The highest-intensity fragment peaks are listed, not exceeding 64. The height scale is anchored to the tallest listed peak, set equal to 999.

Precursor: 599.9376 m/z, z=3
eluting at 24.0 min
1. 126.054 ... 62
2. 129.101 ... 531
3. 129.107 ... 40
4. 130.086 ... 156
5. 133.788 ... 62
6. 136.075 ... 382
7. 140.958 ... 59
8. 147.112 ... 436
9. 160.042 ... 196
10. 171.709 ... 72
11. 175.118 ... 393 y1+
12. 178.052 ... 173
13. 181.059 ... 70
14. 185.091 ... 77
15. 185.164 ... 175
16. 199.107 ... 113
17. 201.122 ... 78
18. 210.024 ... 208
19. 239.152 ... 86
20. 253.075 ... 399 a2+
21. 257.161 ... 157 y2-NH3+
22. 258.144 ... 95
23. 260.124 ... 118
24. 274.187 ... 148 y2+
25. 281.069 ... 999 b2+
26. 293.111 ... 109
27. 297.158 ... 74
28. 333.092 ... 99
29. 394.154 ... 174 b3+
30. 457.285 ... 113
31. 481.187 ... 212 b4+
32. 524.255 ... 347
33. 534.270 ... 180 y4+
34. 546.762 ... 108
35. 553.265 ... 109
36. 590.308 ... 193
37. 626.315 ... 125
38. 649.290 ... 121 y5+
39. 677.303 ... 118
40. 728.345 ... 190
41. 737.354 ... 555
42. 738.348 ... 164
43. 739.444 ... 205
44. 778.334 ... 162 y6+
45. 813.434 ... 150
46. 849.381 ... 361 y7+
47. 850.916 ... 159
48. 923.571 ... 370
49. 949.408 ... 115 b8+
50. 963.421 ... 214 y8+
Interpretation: C(pyrocam)HLSPEKNAEDMEVR
ID confidence: 75%
Lower-ranked matches: n/a
Precursor neutral mass: 1796.791 Da

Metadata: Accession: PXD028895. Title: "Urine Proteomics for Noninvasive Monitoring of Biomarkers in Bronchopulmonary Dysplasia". The sample comes from Homo sapiens. The sample: material: urine; time: within 72 hours of birth; extract: MStern Blotting tryptic digest. Proteins were subjected to digestion with trypsin. The mass spectrometer used was Q Exactive, with HCD as the fragmentation method.